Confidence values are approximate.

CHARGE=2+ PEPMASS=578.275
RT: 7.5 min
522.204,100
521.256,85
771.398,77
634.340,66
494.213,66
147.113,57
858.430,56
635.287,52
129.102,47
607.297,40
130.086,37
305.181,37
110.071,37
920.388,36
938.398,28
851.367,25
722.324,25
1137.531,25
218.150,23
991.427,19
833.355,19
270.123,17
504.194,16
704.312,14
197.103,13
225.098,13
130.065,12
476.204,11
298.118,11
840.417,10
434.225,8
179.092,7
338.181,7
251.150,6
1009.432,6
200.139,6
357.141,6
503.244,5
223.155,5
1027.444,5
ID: (-17.03)-QWSHISESAK (0.99)
Elemental formula: C51H74N14O17; Monoisotopic mass: 1154.5356 Da; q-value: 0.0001; Measured neutral mass: 1154.535 Da
Fragment annotation:
y1 147.113
y2 218.150
y3 305.181
y4 434.225
y5 521.256
y6 634.340
y7 771.398
y8 858.430
b2 298.118
b4 522.204
b5 635.287
b6 722.324
b7 851.367
b8 938.398
b9 1009.432
y1-H2O 129.102
y1-NH3 130.086
y2-H2O 200.139
y5-H2O 503.244
y8-H2O 840.417
b4-H2O 504.194
b6-H2O 704.312
b7-H2O 833.355
b8-H2O 920.388
b9-H2O 991.427
a2 270.123
a4 494.213
a5 607.297
int SH-CO 197.103
int HI-CO 223.155
int SH 225.098
int HI 251.150
int SHI 338.181
immonium H 110.071

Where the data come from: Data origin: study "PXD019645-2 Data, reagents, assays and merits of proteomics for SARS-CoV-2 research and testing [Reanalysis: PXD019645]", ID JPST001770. Peptides were generated by digestion with trypsin. Source instrument: Orbitrap Fusion Lumos.